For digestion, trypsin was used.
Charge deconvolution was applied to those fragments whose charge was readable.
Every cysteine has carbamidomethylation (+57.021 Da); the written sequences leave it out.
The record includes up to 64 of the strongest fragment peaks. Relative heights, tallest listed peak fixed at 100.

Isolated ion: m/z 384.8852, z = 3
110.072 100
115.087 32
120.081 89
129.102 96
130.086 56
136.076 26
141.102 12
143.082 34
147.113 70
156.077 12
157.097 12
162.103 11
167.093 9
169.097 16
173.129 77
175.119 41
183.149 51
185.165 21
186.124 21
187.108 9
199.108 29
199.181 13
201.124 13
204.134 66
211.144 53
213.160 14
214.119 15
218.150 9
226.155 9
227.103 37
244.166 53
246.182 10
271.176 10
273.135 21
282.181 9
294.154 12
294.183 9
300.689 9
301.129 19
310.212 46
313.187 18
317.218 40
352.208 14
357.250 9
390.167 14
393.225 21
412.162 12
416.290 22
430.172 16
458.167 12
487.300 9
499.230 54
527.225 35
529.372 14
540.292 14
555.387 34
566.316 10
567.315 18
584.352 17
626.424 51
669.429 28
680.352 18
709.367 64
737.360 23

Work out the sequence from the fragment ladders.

For the precursor at m/z 384.8852 in charge state 3+, the neutral mass is 1151.634 Da.

Here is the y series, read from the C-terminus and starting from water plus a proton (19.018):
y1 147.113: +128.095 = K
y2 204.134: +57.021 = G
y3 317.218: +113.084 = L/I
y4 416.290: +99.072 = V
y5 529.372: +113.082 = L/I
y6 626.424: +97.052 = P
What remains between the final y ion and the whole peptide (MH+)? 526.22 = a gap (residues unknown)

b ladder (N-terminus first), start = proton (1.007):
b2 227.103: +226.096 = tentatively E + P, order unknown
b3 390.167: +163.064 = Y
b4 527.225: +137.058 = H
b6 737.360: +210.135 = tentatively L/I + P, order unknown

Together the steps give [gap 226.096]YHPLVLGK, with each open stretch written as its mass. Read L as L or I.

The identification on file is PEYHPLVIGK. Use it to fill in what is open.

- PE: calculated 226.095, observed 226.096
Total: 1151.634 Da calculated, 1151.634 Da from the precursor.

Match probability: 99%
Peak identities:
* 147.113 = y1
* 204.134 = y2
* 317.218 = y3
* 416.290 = y4
* 529.372 = y5
* 626.424 = y6
* 227.103 = b2
* 390.167 = b3
* 527.225 = b4
* 737.360 = b6
* 129.102 = y1-H2O
* 130.086 = y1-NH3
* 186.124 = y2-H2O
* 187.108 = y2-NH3
* 199.108 = a2
* 499.230 = a4
* 709.367 = a6
* 310.212 = int. PLV
* 412.162 = int. EYH-H2O
* 430.172 = int. EYH
* 110.072 = immonium H
* 136.076 = immonium Y